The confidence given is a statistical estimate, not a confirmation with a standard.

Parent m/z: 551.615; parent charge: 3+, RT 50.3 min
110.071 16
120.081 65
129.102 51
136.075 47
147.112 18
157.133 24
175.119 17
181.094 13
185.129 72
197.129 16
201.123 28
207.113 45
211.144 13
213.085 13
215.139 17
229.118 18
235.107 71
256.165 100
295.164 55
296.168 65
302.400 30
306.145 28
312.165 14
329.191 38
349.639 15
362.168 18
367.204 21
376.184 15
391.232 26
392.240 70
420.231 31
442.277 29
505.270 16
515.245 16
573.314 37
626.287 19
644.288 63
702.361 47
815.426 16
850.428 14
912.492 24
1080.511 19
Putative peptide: KPSEDSPPLEMLGPR
Match confidence: confident, 99%
Bond coverage: 8 of 14 | Protein: Inter-alpha-trypsin inhibitor heavy chain H1 (ITIH1, P19827) | Position in protein: 626-640 | Stretches of unproven order: K1-S6, G13-P14
Ion assignments: y1 (175.119); y3-NH3 (312.165); y3 (329.191); b7-H2O^2 (362.168); y4 (442.277); y9^2 (505.270); y5 (573.314); b6-H2O (626.287); b6 (644.288); y6 (702.361); y7 (815.426); y8 (912.492); b10 (1080.511)

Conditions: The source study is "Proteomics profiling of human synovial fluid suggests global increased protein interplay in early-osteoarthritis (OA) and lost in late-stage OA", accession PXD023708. The biological material was derived from Homo sapiens. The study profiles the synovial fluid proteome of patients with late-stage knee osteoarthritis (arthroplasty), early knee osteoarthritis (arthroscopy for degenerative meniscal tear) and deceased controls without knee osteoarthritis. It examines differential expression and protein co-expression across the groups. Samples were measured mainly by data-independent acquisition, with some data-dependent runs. Experimental condition: material: synovial fluid; clinical group: knee osteoarthritis. The enzyme used for digestion was trypsin. Note that the data were acquired on Q Exactive HF-X with HCD fragmentation.